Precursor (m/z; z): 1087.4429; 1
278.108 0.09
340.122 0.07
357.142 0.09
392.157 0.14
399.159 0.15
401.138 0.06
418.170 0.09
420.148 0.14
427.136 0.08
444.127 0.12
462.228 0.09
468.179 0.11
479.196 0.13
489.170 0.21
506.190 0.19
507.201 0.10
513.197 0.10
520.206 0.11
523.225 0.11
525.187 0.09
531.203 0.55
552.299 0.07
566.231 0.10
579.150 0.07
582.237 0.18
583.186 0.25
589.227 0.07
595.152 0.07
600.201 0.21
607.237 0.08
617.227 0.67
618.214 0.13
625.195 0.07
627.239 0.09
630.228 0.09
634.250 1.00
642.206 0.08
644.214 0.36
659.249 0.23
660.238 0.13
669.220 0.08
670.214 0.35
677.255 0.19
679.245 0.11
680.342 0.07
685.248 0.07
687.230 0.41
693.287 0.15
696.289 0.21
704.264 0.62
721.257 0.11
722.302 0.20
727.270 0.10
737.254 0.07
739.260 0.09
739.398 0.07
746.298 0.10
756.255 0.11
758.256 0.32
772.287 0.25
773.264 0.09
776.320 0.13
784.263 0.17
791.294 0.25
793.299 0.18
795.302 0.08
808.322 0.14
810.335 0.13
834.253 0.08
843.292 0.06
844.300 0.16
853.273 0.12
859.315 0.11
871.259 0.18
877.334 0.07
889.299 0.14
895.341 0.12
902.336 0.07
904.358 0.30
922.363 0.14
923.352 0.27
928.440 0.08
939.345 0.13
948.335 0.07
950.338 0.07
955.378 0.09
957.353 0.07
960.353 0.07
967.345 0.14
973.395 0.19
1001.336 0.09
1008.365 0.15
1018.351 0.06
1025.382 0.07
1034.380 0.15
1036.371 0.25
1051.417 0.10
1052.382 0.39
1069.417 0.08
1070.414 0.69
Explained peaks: [(582.24, "y5"), (696.29, "y6 +N"), (810.34, "y7 +N"), (973.40, "y8 +Y"), (278.11, "b2 +NY"), (392.16, "b3 +N"), (506.19, "b4 +N"), (634.25, "b5 +Q"), (721.26, "b6 +S"), (808.32, "b7 +S"), (922.36, "b8 +N"), (679.25, "y6-NH3"), (793.30, "y7-NH3"), (955.38, "y8-H2O"), (489.17, "b4-NH3"), (617.23, "b5-NH3"), (704.26, "b6-NH3"), (791.29, "b7-NH3"), (904.36, "b8-H2O"), (693.29, "a6"), (1069.42, "p-H2O"), (1070.41, "p-NH3"), (520.21, "internal-YNNQ"), (507.20, "b4 iso1")]
Peptide call: NYNNQSSNF (0.99)
Chemical formula: C45H62N14O18
Error: -0.9 ppm
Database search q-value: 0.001

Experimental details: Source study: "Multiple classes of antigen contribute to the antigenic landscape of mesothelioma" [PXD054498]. Sample from Homo sapiens. Undigested sample; no protease applied. Acquisition was done on Bruker Daltonics timsTOF series.